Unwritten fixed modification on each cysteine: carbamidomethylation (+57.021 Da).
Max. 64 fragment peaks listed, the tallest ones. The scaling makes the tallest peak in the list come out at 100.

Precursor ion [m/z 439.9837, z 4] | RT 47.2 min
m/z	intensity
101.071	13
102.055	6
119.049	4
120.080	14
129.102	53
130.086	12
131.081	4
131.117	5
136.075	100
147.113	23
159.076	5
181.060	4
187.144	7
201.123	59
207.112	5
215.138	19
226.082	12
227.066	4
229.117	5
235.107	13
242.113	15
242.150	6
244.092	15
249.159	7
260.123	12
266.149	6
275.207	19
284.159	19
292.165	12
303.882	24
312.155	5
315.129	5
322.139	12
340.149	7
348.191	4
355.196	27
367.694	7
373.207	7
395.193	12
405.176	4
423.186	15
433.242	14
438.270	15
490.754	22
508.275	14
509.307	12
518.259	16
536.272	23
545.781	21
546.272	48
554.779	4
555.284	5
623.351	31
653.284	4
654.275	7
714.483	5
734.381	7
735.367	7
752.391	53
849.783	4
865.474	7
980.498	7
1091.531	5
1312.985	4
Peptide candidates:
* ITSAYLQDIENAYKK	99%
Modified residues: none | Monoisotopic mass: 1755.9043 Da | Precursor error: +0.8 ppm | Matched intensity: 86% | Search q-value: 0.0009 | Protein: NADH dehydrogenase [ubiquinone] 1 alpha subcomplex subunit 10, mitochondrial (NDUFA10, O95299) | Position in protein: 229-243 | Observed mass: 1755.906 Da | Residues the ladder does not order: I1-T2, S3-A4
Interpreted peaks: y1 (147.113); y2 (275.207); y3 (438.270); y4 (509.307); y5 (623.351); y6 (752.391); y7 (865.474); y7^2+ (433.242); y8 (980.498); y8^2+ (490.754); y9^2+ (554.779); b2 (215.138); b4 (373.207); b5 (536.272); y1-H2O (129.102); y1-NH3 (130.086); y6-H2O (734.381); y6-NH3 (735.367); y6-H2O^2+ (367.694); y9-NH3 (1091.531); y9-H2O^2+ (545.781); y9-NH3^2+ (546.272); b3-H2O (284.159); b4-H2O (355.196); b5-H2O (518.259); a2 (187.144); a5 (508.275); internal SA-CO (131.081); internal SA (159.076); internal DI-CO (201.123); internal AY-CO (207.112); internal DI (229.117); internal AY (235.107); internal TSA-H2O (242.113); internal LQ (242.150); internal QD (244.092); internal TSA (260.123); internal YK (292.165); internal ENA (315.129); internal SAY (322.139); internal AYL (348.191); internal TSAY (423.186); immonium Q (101.071); immonium E (102.055); immonium Y (136.075); y9^2+ isotope (555.284)

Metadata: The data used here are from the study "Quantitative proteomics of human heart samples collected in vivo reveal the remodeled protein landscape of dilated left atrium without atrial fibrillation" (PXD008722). Biological source: Homo sapiens. Proteins were digested with trypsin. Acquisition details: instrument Q Exactive, fragmentation HCD.